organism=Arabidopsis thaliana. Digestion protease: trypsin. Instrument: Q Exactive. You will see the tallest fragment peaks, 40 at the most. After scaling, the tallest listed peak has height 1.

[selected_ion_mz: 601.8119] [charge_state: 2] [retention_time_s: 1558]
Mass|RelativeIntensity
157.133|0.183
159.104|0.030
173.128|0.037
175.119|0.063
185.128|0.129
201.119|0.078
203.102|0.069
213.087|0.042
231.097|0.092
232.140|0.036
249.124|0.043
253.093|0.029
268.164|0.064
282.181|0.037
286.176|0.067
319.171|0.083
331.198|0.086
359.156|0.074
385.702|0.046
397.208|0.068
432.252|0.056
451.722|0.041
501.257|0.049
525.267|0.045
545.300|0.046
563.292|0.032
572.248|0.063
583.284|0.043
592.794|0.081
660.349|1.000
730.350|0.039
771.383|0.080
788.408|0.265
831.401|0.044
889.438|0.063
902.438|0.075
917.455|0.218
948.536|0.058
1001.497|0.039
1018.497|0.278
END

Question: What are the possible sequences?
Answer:
1. ALTEQPMLSGR 0.99

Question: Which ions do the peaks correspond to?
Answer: a2 (157.133) | y1 (175.119) | b2 (185.128) | int TE-28 (203.102) | int TE-18 (213.087) | int TE (231.097) | y2 (232.140) | b3-18 (268.164) | b3 (286.176) | y3 (319.171) | int TEQ (359.156) | y7-18^2+ (385.702) | b4-18 (397.208) | y4 (432.252) | b5-18 (525.267) | y5 (563.292) | y6 (660.349) | y7 (788.408) | y8 (917.455) | y9 (1018.497)
Looks chimeric with: LSVATFHDPSK (2+, m/z 601.31): y3 (331.198) | y5 (583.284) | y6 (730.350) | y7 (831.401) | y8 (902.438)